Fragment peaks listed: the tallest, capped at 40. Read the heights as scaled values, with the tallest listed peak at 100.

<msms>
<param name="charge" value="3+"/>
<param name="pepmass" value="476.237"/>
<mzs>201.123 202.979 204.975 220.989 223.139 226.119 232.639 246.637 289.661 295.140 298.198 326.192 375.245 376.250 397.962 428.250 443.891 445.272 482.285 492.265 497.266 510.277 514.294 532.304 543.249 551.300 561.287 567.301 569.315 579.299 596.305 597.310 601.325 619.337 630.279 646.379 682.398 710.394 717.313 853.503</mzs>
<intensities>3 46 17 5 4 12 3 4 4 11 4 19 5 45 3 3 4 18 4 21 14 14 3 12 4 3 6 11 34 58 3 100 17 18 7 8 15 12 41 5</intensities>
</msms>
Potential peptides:
  R[+6.0201]YPSSISSS[+79.9663]PQK[+4.0251] | almost certain
Theoretical neutral mass: 1425.6898 Da
Explained intensity: 72%
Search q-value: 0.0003
Taxon: Homo sapiens
Order not shown by the fragments: R1-Y2, P3-S4, P10-K12
Fragment matches: {"597.310": "b5", "579.299": "b5-H2O", "376.250": "y3", "717.313": "y6", "569.315": "a5", "492.265": "b4-H2O", "326.192": "b2", "619.337": "y6-H3PO4", "445.272": "y4-H3PO4", "682.398": "a6", "510.277": "b4", "710.394": "b6", "226.119": "int(PQ)", "532.304": "y5-H3PO4", "630.279": "y5", "482.285": "a4", "298.198": "a2", "543.249": "y4", "246.637": "b4-H2O²⁺", "223.139": "y4-H3PO4²⁺", "201.123": "int(SI)"}

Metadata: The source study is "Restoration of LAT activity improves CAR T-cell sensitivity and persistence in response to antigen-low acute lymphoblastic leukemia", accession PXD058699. Sample source (organism): Homo sapiens. Protease: trypsin. Analysis was carried out on Q Exactive HF-X. The software merged each recognised isotope cluster into one peak at charge 1.